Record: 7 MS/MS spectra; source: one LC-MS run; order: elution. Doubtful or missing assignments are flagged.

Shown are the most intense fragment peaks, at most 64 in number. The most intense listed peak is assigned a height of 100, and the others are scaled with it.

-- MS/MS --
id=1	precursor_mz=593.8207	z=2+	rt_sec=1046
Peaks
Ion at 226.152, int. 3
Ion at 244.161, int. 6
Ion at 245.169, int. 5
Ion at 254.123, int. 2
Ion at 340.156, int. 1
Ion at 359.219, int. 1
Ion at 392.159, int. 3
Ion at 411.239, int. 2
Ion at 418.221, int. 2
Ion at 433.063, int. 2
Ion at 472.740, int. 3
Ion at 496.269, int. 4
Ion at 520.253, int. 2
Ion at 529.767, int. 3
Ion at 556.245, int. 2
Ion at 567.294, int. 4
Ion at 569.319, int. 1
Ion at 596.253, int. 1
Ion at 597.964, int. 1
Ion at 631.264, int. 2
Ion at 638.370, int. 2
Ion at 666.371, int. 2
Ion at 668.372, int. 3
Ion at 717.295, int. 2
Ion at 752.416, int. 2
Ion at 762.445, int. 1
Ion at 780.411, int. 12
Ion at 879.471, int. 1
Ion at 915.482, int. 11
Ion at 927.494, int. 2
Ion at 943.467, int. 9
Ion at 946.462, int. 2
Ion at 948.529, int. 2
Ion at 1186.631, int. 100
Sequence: RNPGAAVNYPK (prob. 99%)
Protein match: beta-N-acetylhexosaminidase (CCNA_00456, A0A0H3C3S4)
Peaks accounted for: 226.152 y2-H2O; 244.161 y2; 254.123 b2-NH3; 496.269 b5; 567.294 b6; 638.370 a7; 666.371 b7; 752.416 a8; 780.411 b8; 915.482 a9; 943.467 b9; 1186.631 precursor

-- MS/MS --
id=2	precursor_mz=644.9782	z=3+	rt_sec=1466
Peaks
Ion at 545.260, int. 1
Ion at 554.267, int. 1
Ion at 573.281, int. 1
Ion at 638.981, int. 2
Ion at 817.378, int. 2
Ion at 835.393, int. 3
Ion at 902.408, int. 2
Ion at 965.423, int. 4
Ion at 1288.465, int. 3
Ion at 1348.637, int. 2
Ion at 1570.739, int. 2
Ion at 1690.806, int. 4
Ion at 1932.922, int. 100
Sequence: IEGVADIRDESNRDGMR (prob. 90%)
Protein match: DNA gyrase subunit A (gyrA, A0A0H3C8L4)
Peaks accounted for: 545.260 y14+++; 638.981 precursor-H2O+++; 817.378 y14++; 835.393 y7; 1348.637 y11; 1570.739 b14; 1690.806 y15; 1932.922 precursor

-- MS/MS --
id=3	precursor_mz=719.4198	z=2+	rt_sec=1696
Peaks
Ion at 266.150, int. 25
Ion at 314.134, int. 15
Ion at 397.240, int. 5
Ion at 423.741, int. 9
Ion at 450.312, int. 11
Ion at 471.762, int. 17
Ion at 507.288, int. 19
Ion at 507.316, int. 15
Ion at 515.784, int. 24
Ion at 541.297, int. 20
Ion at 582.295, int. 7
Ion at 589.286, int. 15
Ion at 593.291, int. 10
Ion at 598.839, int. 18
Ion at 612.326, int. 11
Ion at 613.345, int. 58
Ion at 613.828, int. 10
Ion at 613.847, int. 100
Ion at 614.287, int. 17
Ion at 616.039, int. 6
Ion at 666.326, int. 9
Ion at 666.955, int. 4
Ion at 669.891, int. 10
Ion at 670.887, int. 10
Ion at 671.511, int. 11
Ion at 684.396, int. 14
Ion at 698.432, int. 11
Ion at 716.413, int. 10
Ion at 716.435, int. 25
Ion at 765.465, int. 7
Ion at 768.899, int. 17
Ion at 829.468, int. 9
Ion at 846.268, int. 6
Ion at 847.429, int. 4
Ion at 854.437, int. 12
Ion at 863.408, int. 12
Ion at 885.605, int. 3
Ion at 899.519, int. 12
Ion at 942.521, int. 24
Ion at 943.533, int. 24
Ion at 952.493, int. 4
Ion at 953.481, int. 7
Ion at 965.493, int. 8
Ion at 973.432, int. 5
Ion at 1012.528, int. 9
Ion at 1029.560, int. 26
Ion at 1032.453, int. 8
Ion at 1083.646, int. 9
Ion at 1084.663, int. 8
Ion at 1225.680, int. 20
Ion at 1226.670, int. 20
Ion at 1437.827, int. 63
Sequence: VLPVSPEAGAELKK (prob. 90%)
Protein match: site-specific DNA-methyltransferase (adenine-specific) (CCNA_00869, A0A0H3C6H9)
Peaks accounted for: 314.134 SPE internal; 471.762 y9++; 613.345 y12++; 669.891 y13++; 698.432 y7-H2O; 716.435 y7; 942.521 y9; 943.533 y9 isotope; 1012.528 y10-NH3; 1029.560 y10; 1225.680 y12; 1437.827 precursor

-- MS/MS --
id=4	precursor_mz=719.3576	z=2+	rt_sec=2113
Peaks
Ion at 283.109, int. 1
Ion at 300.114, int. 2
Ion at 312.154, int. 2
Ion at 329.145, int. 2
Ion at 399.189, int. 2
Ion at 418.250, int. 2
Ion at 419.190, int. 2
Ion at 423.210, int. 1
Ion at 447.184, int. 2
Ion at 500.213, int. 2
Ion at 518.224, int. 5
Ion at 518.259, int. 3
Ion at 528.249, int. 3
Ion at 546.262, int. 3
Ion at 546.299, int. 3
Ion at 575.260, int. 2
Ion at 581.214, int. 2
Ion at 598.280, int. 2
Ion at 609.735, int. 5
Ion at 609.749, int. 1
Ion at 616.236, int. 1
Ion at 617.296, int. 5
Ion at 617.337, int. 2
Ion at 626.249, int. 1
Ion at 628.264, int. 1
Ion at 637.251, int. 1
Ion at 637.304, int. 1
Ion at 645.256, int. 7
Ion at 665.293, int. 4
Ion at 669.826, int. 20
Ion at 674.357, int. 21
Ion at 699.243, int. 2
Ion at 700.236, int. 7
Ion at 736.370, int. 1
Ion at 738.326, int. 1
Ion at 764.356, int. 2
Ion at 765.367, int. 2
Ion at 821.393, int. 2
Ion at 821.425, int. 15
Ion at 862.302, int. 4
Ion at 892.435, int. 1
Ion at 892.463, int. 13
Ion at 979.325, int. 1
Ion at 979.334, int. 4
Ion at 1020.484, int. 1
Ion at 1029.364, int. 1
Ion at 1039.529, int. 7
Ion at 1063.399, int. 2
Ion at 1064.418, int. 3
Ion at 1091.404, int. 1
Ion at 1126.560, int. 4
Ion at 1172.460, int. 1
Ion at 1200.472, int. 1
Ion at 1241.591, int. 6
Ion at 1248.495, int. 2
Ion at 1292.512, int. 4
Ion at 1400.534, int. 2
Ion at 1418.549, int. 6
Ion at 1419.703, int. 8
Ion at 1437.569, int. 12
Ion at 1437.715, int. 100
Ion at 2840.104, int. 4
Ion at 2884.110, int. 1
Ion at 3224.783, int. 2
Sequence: VPDSFAFGAQSVGR (prob. 99%)
Protein match: TonB-dependent outer membrane channel HutA (hutA, A0A0H3CA06)
Peaks accounted for: 312.154 b3; 399.189 b4; 447.184 PDSF internal; 518.224 PDSFA internal; 518.259 a5; 528.249 b5-H2O; 546.262 b5; 546.299 y5; 617.296 b6; 617.337 y6; 665.293 PDSFAF internal; 669.826 y13++; 674.357 y7; 736.370 a7; 764.356 b7; 821.393 b8; 821.425 y8; 892.435 b9; 892.463 y9; 1020.484 b10; 1039.529 y10; 1126.560 y11; 1241.591 y12; 1437.715 precursor

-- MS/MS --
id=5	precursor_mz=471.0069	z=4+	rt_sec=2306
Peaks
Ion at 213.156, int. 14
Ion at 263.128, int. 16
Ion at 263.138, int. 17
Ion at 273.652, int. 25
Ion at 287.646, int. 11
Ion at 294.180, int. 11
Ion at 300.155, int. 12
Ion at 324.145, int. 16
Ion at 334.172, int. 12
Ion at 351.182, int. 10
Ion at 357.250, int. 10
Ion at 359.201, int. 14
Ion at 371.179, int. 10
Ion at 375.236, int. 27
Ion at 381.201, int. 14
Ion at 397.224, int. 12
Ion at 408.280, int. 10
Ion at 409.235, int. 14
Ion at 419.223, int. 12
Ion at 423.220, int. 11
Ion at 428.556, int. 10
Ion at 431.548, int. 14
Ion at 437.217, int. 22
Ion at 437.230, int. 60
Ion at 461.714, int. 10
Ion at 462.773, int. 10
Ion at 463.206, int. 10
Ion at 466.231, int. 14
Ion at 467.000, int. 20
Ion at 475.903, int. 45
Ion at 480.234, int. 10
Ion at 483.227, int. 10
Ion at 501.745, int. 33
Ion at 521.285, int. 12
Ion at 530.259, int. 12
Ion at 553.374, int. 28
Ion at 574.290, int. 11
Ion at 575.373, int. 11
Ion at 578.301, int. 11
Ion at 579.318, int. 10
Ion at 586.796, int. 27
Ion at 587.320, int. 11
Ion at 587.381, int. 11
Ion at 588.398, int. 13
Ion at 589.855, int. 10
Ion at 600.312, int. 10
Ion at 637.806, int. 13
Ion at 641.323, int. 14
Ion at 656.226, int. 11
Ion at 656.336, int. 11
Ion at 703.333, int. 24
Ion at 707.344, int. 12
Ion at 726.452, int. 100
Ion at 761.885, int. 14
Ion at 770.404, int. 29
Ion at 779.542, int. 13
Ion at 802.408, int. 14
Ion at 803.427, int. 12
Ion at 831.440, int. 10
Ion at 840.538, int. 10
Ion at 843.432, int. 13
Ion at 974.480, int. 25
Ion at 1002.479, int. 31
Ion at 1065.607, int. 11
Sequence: HLWHEIGEIGHNVLVK (prob. 99%)
Protein match: YceI/cytochrome b561 periplasmic protein (CCNA_03502, A0A0H3CF39)
Peaks accounted for: 287.646 b4++; 300.155 EIG internal; 409.235 a3; 419.223 b3-H2O; 437.217 HEIG internal; 437.230 b3; 501.745 b8++; 574.290 b4; 586.796 b10++; 589.855 y11++; 703.333 b5; 761.885 b13++; 974.480 a8; 1002.479 b8; 1065.607 y10

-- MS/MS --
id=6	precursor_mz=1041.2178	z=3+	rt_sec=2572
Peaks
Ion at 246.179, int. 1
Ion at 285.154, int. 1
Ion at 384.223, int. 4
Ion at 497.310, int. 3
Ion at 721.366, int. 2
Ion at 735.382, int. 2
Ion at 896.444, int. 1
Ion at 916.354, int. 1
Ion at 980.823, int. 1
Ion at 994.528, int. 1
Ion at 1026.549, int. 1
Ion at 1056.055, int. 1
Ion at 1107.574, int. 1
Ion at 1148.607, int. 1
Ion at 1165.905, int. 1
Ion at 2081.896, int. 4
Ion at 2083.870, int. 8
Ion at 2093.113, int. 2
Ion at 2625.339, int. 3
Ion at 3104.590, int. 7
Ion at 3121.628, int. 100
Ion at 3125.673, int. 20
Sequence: GLNVLNGELTHPAVAEALGKTSIDPYGAWK (prob. 60%)
Peaks accounted for: 285.154 b3; 384.223 b4; 497.310 b5; 721.366 y6; 735.382 b15-NH3++; 994.528 b10-NH3; 1056.055 y20++; 1148.607 b11; 2093.113 y20-H2O; 2625.339 y25; 3121.628 precursor

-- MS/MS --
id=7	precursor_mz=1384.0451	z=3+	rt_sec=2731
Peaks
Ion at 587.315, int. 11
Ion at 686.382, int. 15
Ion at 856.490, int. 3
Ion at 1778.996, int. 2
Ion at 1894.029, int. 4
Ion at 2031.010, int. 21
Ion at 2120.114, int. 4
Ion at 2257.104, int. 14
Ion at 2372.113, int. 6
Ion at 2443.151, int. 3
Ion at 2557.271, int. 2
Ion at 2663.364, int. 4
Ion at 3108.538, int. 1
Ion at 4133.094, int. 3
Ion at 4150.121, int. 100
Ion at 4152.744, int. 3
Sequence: SIVANLNTTKPDQLVLADPEPPAYDPEELYGIVPTDVR (prob. 60%)
Peaks accounted for: 587.315 y5; 686.382 y6; 856.490 y8; 1778.996 b17; 1894.029 b18; 2031.010 y18; 2120.114 b20; 2257.104 y20; 2372.113 y21; 2443.151 y22; 2663.364 b25; 3108.538 y28; 4150.121 precursor

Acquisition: Biological source: Caulobacter vibrioides NA1000. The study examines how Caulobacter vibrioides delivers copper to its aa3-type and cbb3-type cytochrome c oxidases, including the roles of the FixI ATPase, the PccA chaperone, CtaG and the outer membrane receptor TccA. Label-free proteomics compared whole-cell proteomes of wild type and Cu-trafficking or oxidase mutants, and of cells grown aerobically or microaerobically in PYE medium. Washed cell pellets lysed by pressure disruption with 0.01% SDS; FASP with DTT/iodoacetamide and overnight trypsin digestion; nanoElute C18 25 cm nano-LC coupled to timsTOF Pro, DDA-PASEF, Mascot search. Experimental condition: strain: NA1000; material: whole cells. Proteins were proteolysed with trypsin. For these measurements the instrument was timsTOF Pro.